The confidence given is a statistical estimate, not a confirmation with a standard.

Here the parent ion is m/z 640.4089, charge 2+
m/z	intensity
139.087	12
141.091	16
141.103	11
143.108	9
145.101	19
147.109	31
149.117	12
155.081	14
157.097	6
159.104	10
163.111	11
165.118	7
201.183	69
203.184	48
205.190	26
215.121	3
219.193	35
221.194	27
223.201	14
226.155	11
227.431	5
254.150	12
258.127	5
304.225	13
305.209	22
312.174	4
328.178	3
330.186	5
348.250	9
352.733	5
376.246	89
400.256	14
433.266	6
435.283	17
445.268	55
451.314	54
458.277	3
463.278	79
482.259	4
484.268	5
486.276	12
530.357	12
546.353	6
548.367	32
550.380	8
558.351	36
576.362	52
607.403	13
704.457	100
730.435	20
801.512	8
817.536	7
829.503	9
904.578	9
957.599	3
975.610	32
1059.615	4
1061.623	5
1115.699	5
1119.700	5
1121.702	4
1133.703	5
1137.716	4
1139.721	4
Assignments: {"155.081": "int PG", "157.097": "int GV", "254.150": "int PGV", "305.209": "tag ion", "348.250": "a(1)", "352.733": "y(4)^2", "376.246": "b(1)", "435.283": "a(2)", "445.268": "b(2)-18", "451.314": "y(1)", "463.278": "b(2)", "548.367": "a(3)", "550.380": "y(2)", "558.351": "b(3)-18", "576.362": "b(3)", "607.403": "y(3)", "704.457": "y(4)", "730.435": "b(5)", "801.512": "a(6)", "817.536": "y(5)", "829.503": "b(6)", "904.578": "y(6)"}
Peptide candidates:
#1 [iTRAQ8plex]-ASLPGVK[iTRAQ8plex]: 0.99
Mods: an iTRAQ 8-plex tag on the N-terminus and an iTRAQ 8-plex tag on K7
Error: -6.9 ppm
Precursor neutral mass: 1278.803 Da

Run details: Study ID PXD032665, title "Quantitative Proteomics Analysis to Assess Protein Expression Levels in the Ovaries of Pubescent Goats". In terms of species, the sample is from Capra hircus. Sample conditions: strain: Anhui white goat; material: ovary; itraq mix: prepubertal and pubertal ovaries. The digesting enzyme was trypsin. Tandem mass spectra were obtained on Q Exactive HF.